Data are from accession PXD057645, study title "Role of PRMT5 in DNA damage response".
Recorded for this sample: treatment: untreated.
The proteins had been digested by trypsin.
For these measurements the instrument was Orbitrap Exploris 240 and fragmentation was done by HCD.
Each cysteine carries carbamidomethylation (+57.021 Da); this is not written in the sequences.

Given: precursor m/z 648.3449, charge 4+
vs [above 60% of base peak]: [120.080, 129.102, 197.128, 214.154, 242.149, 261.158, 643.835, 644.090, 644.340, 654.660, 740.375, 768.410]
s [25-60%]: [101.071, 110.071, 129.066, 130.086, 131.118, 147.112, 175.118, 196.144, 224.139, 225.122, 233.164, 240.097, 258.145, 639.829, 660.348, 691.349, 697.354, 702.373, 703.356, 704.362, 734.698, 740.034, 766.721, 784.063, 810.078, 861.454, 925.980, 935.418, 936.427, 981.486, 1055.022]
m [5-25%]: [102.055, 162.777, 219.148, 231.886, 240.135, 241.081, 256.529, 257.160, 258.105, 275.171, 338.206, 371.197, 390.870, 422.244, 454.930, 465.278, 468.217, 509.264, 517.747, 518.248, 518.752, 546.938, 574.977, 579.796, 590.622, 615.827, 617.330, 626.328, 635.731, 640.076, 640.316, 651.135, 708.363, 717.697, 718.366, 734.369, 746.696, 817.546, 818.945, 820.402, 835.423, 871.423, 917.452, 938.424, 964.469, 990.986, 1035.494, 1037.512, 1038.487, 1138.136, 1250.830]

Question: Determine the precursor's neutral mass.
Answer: In daltons, 2589.350, from (m/z − 1.00728) × 4.

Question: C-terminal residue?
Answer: Lysine, K.

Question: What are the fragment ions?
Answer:
101.071: a1
102.055: immonium E
110.071: immonium H
120.080: immonium F
129.102: y1-H2O
130.086: y1-NH3
147.112: y1
214.154: a2
224.139: b2-H2O
225.122: b2-NH3
242.149: b2
257.160: y2-H2O
258.145: y2-NH3
275.171: y2
338.206: b3-NH3
465.278: b4-H2O
643.835: parent-H2O⁴⁺
644.090: parent-NH3⁴⁺
644.340: parent-NH3⁴⁺ 13C
660.348: y16³⁺
703.356: y17³⁺
704.362: y11²⁺
768.410: y12²⁺
861.454: y14²⁺
925.980: y15²⁺
1037.512: b9-H2O

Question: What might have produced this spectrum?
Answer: {"QLLQEQESVKQAHLRNEHFQK": "almost certain"}

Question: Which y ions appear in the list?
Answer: y1, y2, y11, y12, y14, y15, y16 and y17.